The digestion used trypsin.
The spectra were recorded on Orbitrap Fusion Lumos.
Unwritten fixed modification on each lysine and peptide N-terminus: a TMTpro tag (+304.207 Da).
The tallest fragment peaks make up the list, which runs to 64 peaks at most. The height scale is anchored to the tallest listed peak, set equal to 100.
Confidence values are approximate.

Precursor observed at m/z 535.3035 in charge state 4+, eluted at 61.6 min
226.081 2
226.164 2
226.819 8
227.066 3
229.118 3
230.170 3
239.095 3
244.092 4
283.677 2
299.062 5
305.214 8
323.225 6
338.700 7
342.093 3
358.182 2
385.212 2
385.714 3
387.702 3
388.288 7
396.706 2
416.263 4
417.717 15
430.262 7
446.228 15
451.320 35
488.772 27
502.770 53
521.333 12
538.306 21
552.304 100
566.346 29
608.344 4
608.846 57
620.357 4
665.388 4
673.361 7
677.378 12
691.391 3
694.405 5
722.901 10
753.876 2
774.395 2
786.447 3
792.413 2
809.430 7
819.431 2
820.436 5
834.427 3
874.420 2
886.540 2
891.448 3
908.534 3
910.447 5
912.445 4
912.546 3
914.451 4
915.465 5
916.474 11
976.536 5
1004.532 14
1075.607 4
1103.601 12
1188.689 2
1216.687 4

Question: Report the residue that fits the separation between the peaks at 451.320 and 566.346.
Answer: The match is aspartate (D): gap 115.026, residue mass 115.027.

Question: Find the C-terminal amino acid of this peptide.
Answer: K, lysine.

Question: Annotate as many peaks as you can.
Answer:
y1 +K	451.320
y1^2	226.164
y2 +D	566.346
y2^2	283.677
y3 +Q	694.405
y4 +D	809.430
b4	834.427
b4^2	417.717
b5 +G	891.448
b5^2	446.228
b6 +I	1004.532
b6^2	502.770
b7 +V	1103.601
b7^2	552.304
b8 +L	1216.687
b8^2	608.846
b9^2 +I	665.388
b10^2 +D	722.901
y3-17	677.378
y3-18^2	338.700
y4-17^2	396.706
b5-17	874.420
a6	976.536
a7	1075.607
a8	1188.689
internal ID	229.118
internal DQ	244.092
whole tag	305.214

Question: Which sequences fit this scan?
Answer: REEDGIVLIDQDK
Estimated confidence: 99%

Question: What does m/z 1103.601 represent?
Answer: Assignment for m/z 1103.601: b7, i.e. the first 7 residues (REEDGIV), charge 1+.